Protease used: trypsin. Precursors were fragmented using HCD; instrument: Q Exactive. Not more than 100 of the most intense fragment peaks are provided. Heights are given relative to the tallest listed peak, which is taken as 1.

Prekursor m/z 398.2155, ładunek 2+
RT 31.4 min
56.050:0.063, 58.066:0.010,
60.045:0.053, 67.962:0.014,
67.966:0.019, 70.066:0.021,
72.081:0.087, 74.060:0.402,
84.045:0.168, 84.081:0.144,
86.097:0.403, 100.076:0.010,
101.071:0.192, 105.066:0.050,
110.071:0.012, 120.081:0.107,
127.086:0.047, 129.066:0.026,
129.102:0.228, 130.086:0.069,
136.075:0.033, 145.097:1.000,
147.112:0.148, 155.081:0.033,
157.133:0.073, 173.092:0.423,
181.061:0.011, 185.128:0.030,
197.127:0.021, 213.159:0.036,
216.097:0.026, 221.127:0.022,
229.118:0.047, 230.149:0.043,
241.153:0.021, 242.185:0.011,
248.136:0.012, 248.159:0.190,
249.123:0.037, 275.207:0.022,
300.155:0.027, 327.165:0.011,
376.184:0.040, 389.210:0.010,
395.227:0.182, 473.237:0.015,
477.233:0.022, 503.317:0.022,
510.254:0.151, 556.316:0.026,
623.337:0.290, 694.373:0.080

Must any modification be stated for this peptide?
Negative.

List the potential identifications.
TALDFTK
Certainty: very strong, 99%

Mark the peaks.
y1 at 147.112, y2 at 248.159, y3 at 395.227, y4 at 510.254, y5 at 623.337, y6 at 694.373, b2 at 173.092, y1-H2O at 129.102, y1-NH3 at 130.086, y2-H2O at 230.149, b2-H2O at 155.081, a1 at 74.060, a2 at 145.097, precursor-H2O^2 at 389.210, internal-AL-CO at 157.133, internal-AL at 185.128, internal-FT-CO at 221.127, internal-LD at 229.118, internal-FT at 249.123, internal-ALD at 300.155, internal-LDF at 376.184, internal-LDFT at 477.233, K-NH3 immonium at 84.081, L/I immonium at 86.097, F immonium at 120.081

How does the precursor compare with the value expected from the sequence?
A theoretical m/z of 398.2160 puts the error at -1.2 ppm.

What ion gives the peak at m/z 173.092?
At m/z 173.092: b2, corresponding to the first 2 residues (TA), charge 1+.